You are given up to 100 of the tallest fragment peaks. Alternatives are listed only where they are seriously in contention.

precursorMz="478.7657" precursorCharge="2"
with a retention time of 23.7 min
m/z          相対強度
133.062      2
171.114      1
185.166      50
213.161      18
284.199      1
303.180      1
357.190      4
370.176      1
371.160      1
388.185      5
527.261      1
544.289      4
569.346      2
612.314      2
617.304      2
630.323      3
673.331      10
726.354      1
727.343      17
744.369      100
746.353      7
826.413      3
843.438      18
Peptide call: IVAERPGTN, 99%
PTMs: none; Chemical formula: C40H69N13O14; Monoisotopic mass: 955.5087 Da; Precursor mass error: +8.5 ppm; Cleavages seen: 6 of 8; From protein: Transcription intermediary factor 1-beta (TRIM28, Q13263); Protein positions: 408-416; Order not fixed by the main ion series: P6-T8
Labelled peaks: y1 at 133.06, int VA at 171.11, a2 at 185.17, b2 at 213.16, b3 at 284.20, int AER at 357.19, y4-18 at 370.18, y4-17 at 371.16, y4 at 388.19, y5-17 at 527.26, y5 at 544.29, b5 at 569.35, y6 at 673.33, y7-18 at 726.35, y7-17 at 727.34, y7 at 744.37, y8-17 at 826.41, y8 at 843.44

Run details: The sample under study is from Homo sapiens. Fragmentation was done with HCD.